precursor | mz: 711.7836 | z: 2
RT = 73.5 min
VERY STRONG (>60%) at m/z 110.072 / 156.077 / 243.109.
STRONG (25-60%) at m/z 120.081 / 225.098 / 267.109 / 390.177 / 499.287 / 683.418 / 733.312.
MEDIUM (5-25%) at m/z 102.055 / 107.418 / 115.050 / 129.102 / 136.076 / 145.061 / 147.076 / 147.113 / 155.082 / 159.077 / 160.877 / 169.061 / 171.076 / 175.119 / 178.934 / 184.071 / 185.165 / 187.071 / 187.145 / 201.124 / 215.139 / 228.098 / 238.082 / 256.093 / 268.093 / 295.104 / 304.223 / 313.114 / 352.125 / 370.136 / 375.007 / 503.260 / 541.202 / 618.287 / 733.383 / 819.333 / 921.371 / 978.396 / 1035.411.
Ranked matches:
#1 EGSGGGGGMDDIFSH - 99%
Modifications: none; Mass error: +0.6 ppm; Cleavages seen: 10 of 14; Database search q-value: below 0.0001; From protein: DnaJ homolog subfamily A member 2 (DNAJA2, O60884); Location: 76-90; Protein's organism: Homo sapiens; Observed mass: 1421.553 Da; Cleavage: one end was not made by the enzyme
Fragment ions: 102.055 [a1]; 110.072 [imm H]; 115.050 [int(GG)]; 120.081 [imm F]; 145.061 [int(GS)]; 156.077 [y1]; 159.077 [a2]; 169.061 [b2-H2O]; 187.071 [b2]; 225.098 [y2-H2O]; 243.109 [y2]; 256.093 [b3-H2O]; 313.114 [b4-H2O]; 370.136 [b5-H2O]; 390.177 [y3]; 503.260 [y4]; 541.202 [b8-H2O]; 618.287 [y5]; 733.312 [y6]; 921.371 [y8]; 978.396 [y9]; 1035.411 [y10]

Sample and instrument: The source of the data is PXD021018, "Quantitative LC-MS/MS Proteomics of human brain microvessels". The sample is from Homo sapiens. Sample conditions: material: brain microvessels; extract: tryptic peptides (FASP). Cleavage enzyme: trypsin. Instrument = Q Exactive HF; fragmentation = HCD.